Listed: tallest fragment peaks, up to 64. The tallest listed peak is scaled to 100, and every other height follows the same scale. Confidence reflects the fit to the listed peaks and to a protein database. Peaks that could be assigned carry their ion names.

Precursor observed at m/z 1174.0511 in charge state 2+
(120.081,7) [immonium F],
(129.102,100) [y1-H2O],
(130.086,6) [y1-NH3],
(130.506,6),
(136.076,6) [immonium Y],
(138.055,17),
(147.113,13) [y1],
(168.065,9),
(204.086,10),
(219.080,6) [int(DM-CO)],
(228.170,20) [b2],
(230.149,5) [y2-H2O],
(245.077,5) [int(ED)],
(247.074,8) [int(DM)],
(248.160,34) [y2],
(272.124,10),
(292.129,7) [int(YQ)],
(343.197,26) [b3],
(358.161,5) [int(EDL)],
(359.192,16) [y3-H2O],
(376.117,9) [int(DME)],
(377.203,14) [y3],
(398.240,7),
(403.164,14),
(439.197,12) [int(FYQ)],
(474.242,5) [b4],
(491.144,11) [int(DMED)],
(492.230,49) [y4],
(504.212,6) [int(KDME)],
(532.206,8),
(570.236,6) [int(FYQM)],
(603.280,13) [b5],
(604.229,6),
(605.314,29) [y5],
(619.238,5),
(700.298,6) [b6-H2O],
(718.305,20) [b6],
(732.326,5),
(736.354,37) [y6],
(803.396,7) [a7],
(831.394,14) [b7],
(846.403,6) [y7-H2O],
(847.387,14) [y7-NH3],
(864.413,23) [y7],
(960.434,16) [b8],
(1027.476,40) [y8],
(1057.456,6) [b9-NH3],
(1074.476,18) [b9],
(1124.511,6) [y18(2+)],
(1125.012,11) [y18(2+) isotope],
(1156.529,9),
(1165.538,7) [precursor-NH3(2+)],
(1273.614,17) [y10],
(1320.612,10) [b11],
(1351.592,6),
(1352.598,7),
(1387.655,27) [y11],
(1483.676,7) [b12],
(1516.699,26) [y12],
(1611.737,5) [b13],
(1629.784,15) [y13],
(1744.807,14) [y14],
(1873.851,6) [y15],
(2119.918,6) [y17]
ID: VKDMEDLENVFYQMIDETK
Confidence: near certain
Modifications: none | Formula: C102H159N23O36S2 | Bonds covered: 17 of 18 | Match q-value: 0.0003 | Measured neutral mass: 2346.088 Da

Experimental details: Source species: Mus musculus. Sample details: material: blood plasma. The proteins had been digested by trypsin. The data were collected using HCD fragmentation.